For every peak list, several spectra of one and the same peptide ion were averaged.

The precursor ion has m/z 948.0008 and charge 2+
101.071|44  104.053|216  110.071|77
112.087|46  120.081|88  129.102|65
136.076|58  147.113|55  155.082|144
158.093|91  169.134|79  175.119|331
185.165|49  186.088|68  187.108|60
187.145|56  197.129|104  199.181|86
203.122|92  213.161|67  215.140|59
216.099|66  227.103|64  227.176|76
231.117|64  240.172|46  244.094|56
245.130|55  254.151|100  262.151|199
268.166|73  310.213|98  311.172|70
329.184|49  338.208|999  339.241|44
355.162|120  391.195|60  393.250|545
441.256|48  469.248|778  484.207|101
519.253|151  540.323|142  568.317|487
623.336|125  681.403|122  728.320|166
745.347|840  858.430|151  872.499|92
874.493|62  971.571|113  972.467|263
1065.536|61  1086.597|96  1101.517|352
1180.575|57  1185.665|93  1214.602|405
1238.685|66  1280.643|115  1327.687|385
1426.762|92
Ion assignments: y1+ (175.119) | y2+ (262.151) | y3+ (391.195) | y4+ (519.253) | y6+ (745.347) | y7+ (858.430) | y8+ (972.467) | y9+ (1101.517) | y10+ (1214.602) | y11+ (1327.687) | y12+ (1426.762) | b3+ (338.208) | b4+ (469.248) | b5+ (568.317) | b6+ (681.403) | y1-NH3+ (158.093) | y6-NH3+ (728.320) | a2+ (197.129) | a3+ (310.213) | a4+ (441.256) | a5+ (540.323) | internal VL-CO (185.165) | internal LL-CO (199.181) | internal MV-CO (203.122) | internal VL (213.161) | internal EN-CO (216.099) | internal PE (227.103) | internal LL (227.176) | internal MV (231.117) | internal EN (244.094) | internal LM (245.130) | internal PEQ (355.162) | internal PEQE (484.207) | immonium Q (101.071) | immonium M (104.053) | immonium R-NH3 (112.087)
Peptide candidates:
  Q[Gln->pyro-Glu]LLMVLLENIPEQESR: near certain
Backbone bonds with an ion: 12 of 15
Source protein: Protein phosphatase CheZ (cheZ, P0A9H9)
Residues: 162-177

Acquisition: The biological source of the sample is Escherichia coli. Precursors were fragmented using HCD.